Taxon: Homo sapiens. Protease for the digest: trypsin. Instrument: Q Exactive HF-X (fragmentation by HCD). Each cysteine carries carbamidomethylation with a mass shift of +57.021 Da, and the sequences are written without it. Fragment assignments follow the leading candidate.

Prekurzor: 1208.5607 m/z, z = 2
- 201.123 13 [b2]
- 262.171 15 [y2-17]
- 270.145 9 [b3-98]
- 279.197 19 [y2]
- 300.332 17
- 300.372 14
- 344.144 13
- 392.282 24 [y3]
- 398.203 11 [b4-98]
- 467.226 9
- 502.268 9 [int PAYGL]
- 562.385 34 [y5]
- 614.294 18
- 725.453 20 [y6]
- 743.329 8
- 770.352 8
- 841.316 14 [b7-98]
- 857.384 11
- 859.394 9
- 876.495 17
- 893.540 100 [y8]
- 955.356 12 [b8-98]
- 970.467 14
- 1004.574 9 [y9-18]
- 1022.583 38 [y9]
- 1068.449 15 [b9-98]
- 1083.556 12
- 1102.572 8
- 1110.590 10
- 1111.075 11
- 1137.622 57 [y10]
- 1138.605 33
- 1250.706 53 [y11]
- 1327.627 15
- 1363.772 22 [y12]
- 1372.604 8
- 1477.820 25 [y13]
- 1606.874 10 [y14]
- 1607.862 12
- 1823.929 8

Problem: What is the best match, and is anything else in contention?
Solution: SLS[Phospho]QS[Phospho]FENLLDEPAYGLIQK[Label:2H(4)] [high]

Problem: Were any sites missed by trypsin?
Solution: Missed cleavages: none.